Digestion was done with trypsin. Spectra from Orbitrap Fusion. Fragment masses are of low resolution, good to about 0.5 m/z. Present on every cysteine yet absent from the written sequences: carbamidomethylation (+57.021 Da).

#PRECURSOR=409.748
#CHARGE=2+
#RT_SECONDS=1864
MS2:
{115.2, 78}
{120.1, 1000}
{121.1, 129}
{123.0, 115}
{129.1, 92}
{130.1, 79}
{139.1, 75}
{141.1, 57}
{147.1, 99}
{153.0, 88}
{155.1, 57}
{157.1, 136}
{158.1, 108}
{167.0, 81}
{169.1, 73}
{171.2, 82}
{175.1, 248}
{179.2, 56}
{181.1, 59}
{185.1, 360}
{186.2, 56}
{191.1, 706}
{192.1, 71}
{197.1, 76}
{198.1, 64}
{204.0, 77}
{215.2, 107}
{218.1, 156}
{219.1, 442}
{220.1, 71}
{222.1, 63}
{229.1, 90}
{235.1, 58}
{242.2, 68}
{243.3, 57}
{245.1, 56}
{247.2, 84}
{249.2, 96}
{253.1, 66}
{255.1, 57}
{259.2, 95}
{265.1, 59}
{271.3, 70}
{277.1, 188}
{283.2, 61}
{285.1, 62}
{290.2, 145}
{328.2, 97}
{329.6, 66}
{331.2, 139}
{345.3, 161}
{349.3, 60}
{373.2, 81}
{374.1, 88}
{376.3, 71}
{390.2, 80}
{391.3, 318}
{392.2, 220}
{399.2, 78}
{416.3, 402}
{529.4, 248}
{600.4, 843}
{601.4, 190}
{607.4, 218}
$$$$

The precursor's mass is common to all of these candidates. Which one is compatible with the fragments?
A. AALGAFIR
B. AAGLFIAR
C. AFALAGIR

Best fit: C

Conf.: 99%
Assignments:
175.1 y1 +R
345.3 y3 +GI
416.3 y4 +A
529.4 y5 +L
600.4 y6 +A
219.1 b2 +AF
290.2 b3 +A
157.1 y1-18
271.3 y2-17
328.2 y3-17
399.2 y4-17
191.1 a2
120.1 Imm-F
601.4 y6 isotope